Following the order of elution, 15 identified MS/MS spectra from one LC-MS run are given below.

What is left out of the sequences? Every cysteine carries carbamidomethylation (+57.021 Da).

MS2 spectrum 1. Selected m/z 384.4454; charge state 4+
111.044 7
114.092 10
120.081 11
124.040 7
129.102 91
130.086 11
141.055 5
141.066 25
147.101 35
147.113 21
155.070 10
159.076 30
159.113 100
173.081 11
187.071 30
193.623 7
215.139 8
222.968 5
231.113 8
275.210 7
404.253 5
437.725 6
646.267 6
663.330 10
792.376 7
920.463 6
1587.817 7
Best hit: SVGEEIKEGSDEKK 90%
Modified residues: none; Theoretical neutral mass: 1533.7522 Da; From protein: Methyltransferase PMT26 (LOC101264521, A0A3Q7GLR8)
Peak labels:
- y1-H2O, 129.102
- y1-NH3, 130.086
- y1, 147.113
- a2, 159.113
- y3-H2O²⁺, 193.623
- y2, 275.210
- y3, 404.253
- y6, 663.330
- y7, 792.376
- y8, 920.463

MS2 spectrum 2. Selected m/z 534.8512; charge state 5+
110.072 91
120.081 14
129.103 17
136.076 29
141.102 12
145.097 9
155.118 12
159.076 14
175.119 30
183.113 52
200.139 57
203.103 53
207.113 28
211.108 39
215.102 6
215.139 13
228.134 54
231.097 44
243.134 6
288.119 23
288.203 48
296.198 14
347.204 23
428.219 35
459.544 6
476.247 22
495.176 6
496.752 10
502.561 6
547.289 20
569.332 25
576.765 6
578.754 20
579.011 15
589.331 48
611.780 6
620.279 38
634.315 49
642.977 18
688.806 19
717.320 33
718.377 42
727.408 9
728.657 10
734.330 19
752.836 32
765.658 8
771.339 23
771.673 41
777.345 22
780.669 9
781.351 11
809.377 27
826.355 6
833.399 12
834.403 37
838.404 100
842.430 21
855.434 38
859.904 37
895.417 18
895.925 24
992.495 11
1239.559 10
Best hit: LNIECNHATLAGHSCHHELETAR 99%
Modified residues: only the fixed ones; Theoretical neutral mass: 2669.2187 Da; From protein: Xylose isomerase (A0A3Q7H3B4)
Peak labels:
- imm(H), 110.072
- y1, 175.119
- a2, 200.139
- internal ET-CO, 203.103
- b2-NH3, 211.108
- internal TL, 215.139
- b2, 228.134
- internal ET, 231.097
- internal IE, 243.134
- y3, 347.204
- y7²⁺, 428.219
- y11³⁺, 459.544
- y4, 476.247
- y8²⁺, 496.752
- y9²⁺, 576.765
- y5, 589.331
- y10²⁺, 620.279
- y17³⁺, 642.977
- y11²⁺, 688.806
- y12²⁺, 717.320
- y6, 718.377
- y19³⁺, 734.330
- y13²⁺, 752.836
- y20³⁺, 777.345
- y14²⁺, 809.377
- y7-NH3, 838.404
- y7, 855.434
- y15²⁺, 859.904
- y16²⁺, 895.417
- y16²⁺ iso1, 895.925
- y8, 992.495
- y10, 1239.559

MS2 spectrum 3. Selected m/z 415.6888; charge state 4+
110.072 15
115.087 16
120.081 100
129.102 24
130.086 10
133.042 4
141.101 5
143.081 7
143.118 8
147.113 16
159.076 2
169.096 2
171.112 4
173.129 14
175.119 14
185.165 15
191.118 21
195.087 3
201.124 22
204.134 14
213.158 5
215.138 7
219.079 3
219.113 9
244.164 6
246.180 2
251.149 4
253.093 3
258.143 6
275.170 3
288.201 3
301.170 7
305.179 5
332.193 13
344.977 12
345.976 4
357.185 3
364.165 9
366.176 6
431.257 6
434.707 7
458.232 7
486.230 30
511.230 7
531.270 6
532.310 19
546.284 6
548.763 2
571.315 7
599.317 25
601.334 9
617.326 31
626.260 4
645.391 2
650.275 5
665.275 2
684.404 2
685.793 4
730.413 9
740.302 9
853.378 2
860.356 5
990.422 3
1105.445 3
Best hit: AAFAGHDHINDFCGK 99%
Modified residues: only the fixed ones; Theoretical neutral mass: 1658.7260 Da; From protein: Calcineurin-like phosphoesterase domain-containing protein (LOC101259706, A0A3Q7IZK1)
Peak labels:
- imm(H), 110.072
- a2, 115.087
- imm(F), 120.081
- y1-H2O, 129.102
- y1-NH3, 130.086
- imm(C(cam)), 133.042
- b2, 143.081
- y1, 147.113
- y2, 204.134
- y3, 364.165
- internal DHI, 366.176
- y4, 511.230
- y5, 626.260
- y11²⁺, 650.275
- y12²⁺, 685.793
- y6, 740.302
- y7, 853.378

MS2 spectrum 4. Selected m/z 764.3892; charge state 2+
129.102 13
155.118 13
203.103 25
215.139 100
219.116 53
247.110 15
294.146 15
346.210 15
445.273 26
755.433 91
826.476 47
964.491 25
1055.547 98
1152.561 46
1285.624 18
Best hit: EITEGGDAPNVVQAK 90%
Modified residues: none; Theoretical neutral mass: 1526.7577 Da; From protein: SEC7 domain-containing protein (LOC101256162, A0A3Q7J639)
Peak labels:
- y1-H2O, 129.102
- a2, 215.139
- y3, 346.210
- y4, 445.273
- y7, 755.433
- y8, 826.476
- y11, 1055.547
- y13, 1285.624

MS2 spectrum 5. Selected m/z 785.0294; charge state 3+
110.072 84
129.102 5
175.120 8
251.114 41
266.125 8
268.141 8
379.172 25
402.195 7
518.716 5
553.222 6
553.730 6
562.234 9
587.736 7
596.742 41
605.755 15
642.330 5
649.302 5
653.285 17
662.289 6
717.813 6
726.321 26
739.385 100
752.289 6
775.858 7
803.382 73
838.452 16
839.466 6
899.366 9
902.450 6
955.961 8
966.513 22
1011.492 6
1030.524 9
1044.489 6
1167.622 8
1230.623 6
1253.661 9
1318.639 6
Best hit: (ac)-AHQGSDNFHSSIQVPGQAQM(ox)R 99%
Modified residues: acetylation on the N-terminus and oxidation on M20; Theoretical neutral mass: 2352.0665 Da; From protein: C3H1-type domain-containing protein (A0A3Q7FUD9)
Peak labels:
- imm(H), 110.072
- y1, 175.120
- b2, 251.114
- internal HQ, 266.125
- b3, 379.172
- y7²⁺, 402.195
- b9²⁺, 518.716
- b10-H2O²⁺, 553.222
- b10²⁺, 562.234
- b11-H2O²⁺, 596.742
- b11²⁺, 605.755
- y6-CH4SO, 642.330
- y5, 649.302
- b12-H2O²⁺, 653.285
- b12²⁺, 662.289
- b13-NH3²⁺, 717.813
- b13²⁺, 726.321
- y7-CH4SO, 739.385
- b7, 752.289
- b14²⁺, 775.858
- y7, 803.382
- y8-CH4SO, 838.452
- b8, 899.366
- y8, 902.450
- y9-CH4SO, 966.513
- y9, 1030.524
- y11, 1230.623
- y12-CH4SO, 1253.661

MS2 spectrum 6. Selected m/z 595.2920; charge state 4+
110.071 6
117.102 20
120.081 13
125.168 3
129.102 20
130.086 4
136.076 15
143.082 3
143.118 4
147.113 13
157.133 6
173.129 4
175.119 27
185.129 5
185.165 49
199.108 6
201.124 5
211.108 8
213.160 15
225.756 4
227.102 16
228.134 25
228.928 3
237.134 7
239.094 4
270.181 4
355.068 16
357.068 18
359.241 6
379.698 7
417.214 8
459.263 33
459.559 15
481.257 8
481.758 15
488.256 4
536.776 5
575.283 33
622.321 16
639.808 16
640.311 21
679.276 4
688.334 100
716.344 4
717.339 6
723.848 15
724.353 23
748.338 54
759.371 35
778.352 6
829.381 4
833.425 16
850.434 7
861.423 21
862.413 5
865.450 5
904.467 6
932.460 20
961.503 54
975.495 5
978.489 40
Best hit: NREFSGGIAAPEYVEGGRPSER 90%
Modified residues: none; Theoretical neutral mass: 2377.1411 Da; From protein: Hyaluronan/mRNA-binding protein domain-containing protein (LOC101255921, A0A3Q7EJL3)
Peak labels:
- imm(F), 120.081
- imm(Y), 136.076
- y1, 175.119
- internal GGI, 228.134
- y7²⁺, 379.698
- y10²⁺, 575.283
- y11²⁺, 639.808
- y11²⁺ iso1, 640.311
- y12²⁺, 688.334
- y13²⁺, 723.848
- y13²⁺ iso1, 724.353
- b7, 748.338
- y14²⁺, 759.371
- a8, 833.425
- b8, 861.423
- a9, 904.467
- b9, 932.460

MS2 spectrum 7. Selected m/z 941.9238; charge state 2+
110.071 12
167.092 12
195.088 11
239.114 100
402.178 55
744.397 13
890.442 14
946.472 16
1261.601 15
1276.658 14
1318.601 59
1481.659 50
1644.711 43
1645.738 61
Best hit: THYYGWESDQAVEAAR 90%
Modified residues: none; Theoretical neutral mass: 1881.8282 Da; From protein: cysteine desulfurase (LOC101247277, A0A3Q7FAS8)
Peak labels:
- imm(H), 110.071
- b2, 239.114
- b3, 402.178
- y7, 744.397
- y9, 946.472
- y11, 1261.601
- y12, 1318.601
- y13, 1481.659
- y14, 1644.711

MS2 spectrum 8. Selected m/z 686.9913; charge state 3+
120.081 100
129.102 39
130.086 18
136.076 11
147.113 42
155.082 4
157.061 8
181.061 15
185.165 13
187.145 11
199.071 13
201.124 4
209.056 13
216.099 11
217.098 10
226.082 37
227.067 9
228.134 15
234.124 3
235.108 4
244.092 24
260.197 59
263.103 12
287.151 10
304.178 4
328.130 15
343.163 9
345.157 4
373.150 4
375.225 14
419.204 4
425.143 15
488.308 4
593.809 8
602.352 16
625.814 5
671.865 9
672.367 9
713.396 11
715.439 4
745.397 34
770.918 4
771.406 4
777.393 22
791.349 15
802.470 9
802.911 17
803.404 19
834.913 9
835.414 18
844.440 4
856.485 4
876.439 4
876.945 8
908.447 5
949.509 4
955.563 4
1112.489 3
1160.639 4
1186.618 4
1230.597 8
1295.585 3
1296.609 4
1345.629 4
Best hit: ENFDFRPGM(ox)M(ox)SINLDLK 99%
Modified residues: oxidation on M9 and oxidation on M10; Theoretical neutral mass: 2057.9550 Da
Peak labels:
- imm(F), 120.081
- y1-H2O, 129.102
- y1-NH3, 130.086
- y1, 147.113
- internal PG, 155.082
- internal SI, 201.124
- a2, 216.099
- b2-H2O, 226.082
- b2-NH3, 227.067
- internal IN, 228.134
- internal FD-CO, 235.108
- b2, 244.092
- y2, 260.197
- internal FD, 263.103
- internal FR, 304.178
- internal NLD, 343.163
- b3-H2O, 373.150
- y3, 375.225
- internal DFR, 419.204
- y4, 488.308
- y11-CH4SO²⁺, 593.809
- y5, 602.352
- y11²⁺, 625.814
- y6, 715.439
- y13-CH4SO²⁺, 745.397
- y13²⁺, 777.393
- b6-H2O, 791.349
- y7, 802.470
- y14-CH4SO²⁺, 802.911
- y14²⁺, 834.913
- y15-CH4SO²⁺, 876.439
- y15²⁺, 908.447
- y8, 949.509
- y11-CH4SO, 1186.618

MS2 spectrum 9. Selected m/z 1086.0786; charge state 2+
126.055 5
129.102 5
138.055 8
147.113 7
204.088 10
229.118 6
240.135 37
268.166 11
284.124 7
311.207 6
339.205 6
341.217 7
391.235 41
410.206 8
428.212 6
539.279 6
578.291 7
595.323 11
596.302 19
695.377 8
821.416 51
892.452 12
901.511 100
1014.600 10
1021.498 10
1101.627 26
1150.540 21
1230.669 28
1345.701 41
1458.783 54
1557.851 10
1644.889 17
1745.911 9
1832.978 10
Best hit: VPAASTSVLDESLPSTSLQIR 99%
Modified residues: none; Theoretical neutral mass: 2170.1481 Da; From protein: UBX domain-containing protein (LOC101244442, A0A3Q7F7H4)
Peak labels:
- internal LD, 229.118
- internal PAA, 240.135
- b3, 268.166
- a4, 311.207
- b4, 339.205
- internal PAAST, 428.212
- b7-H2O, 596.302
- b8-H2O, 695.377
- y8, 901.511
- y9, 1014.600
- y10, 1101.627
- y11, 1230.669
- y12, 1345.701
- y13, 1458.783
- y14, 1557.851
- y15, 1644.889
- y16, 1745.911
- y17, 1832.978

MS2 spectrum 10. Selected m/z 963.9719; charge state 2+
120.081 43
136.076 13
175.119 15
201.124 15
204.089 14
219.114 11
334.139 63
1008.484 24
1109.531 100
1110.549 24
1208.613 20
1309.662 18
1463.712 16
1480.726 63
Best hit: FADIGNTVTMQAEGGIFR 90%
Modified residues: none; Theoretical neutral mass: 1925.9305 Da; From protein: Uridine 5'-monophosphate synthase (LOC101244927, A0A3Q7J0E0)
Peak labels:
- imm(F), 120.081
- y1, 175.119
- internal TV, 201.124
- b2, 219.114
- b3, 334.139
- y9, 1008.484
- y10, 1109.531
- y11, 1208.613
- y12, 1309.662
- y14-NH3, 1463.712
- y14, 1480.726

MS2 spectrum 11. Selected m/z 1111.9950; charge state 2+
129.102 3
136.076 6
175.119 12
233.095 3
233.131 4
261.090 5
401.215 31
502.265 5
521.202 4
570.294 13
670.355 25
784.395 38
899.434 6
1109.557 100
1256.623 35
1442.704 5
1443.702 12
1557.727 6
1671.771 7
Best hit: MEAGYNDWFPLDNPATPER 99%
Modified residues: none; Theoretical neutral mass: 2221.9739 Da
Peak labels:
- imm(Y), 136.076
- y1, 175.119
- a2, 233.095
- b2, 261.090
- y3, 401.215
- y4, 502.265
- y6, 670.355
- y7, 784.395
- y8, 899.434
- y10, 1109.557
- y11, 1256.623
- y12, 1442.704
- y13, 1557.727
- y14, 1671.771

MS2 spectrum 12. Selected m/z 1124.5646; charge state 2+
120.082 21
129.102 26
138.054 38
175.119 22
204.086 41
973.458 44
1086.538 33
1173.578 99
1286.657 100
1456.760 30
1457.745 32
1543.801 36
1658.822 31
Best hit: TDINFNSGILSIEEGAESPVR 90%
Modified residues: none; Theoretical neutral mass: 2247.1019 Da; From protein: Uncharacterized protein (A0A3Q7EL06)
Peak labels:
- imm(F), 120.082
- y1, 175.119
- y9, 973.458
- y10, 1086.538
- y11, 1173.578
- y12, 1286.657
- y14, 1456.760
- y15, 1543.801

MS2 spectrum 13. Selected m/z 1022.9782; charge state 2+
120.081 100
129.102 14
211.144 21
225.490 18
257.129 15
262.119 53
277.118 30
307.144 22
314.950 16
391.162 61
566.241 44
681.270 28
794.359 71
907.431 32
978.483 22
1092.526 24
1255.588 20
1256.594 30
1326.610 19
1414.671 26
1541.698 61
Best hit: GGFEIGASAYNAILDCVCK 99%
Modified residues: only the fixed ones; Theoretical neutral mass: 2043.9394 Da; From protein: Pentacotripeptide-repeat region of PRORP domain-containing protein (LOC101259522, A0A3Q7FQP1)
Peak labels:
- imm(F), 120.081
- y1-H2O, 129.102
- b3, 262.119
- internal FE, 277.118
- y2, 307.144
- b4, 391.162
- y4, 566.241
- y5, 681.270
- y6, 794.359
- y7, 907.431
- y8, 978.483
- y9, 1092.526
- y10, 1255.588
- y10 iso1, 1256.594
- y11, 1326.610
- y14, 1541.698

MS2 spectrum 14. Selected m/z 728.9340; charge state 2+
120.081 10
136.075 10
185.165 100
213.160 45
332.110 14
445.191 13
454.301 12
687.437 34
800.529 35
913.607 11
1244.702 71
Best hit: LVSDEIILNLLSK 90%
Modified residues: none; Theoretical neutral mass: 1455.8548 Da; From protein: ATP:AMP phosphotransferase (A0A3Q7HW69)
Peak labels:
- a2, 185.165
- b2, 213.160
- internal SDE, 332.110
- internal SDEI, 445.191
- internal IILN, 454.301
- y6, 687.437
- y7, 800.529
- y8, 913.607
- y11, 1244.702

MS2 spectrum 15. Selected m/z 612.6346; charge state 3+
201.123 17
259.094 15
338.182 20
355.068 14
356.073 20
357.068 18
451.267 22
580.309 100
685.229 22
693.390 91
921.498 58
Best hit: EEADEEVLDILELYR 90%
Modified residues: none; Theoretical neutral mass: 1834.8836 Da; From protein: proline--tRNA ligase (LOC101260238, A0A3Q7HT73)
Peak labels:
- b2, 259.094
- y2, 338.182
- y3, 451.267
- y4, 580.309
- b6-H2O, 685.229
- y5, 693.390
- y7, 921.498

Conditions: The analysed material came from Solanum lycopersicum. The proteins underwent trypsin digestion. MS used: Q Exactive.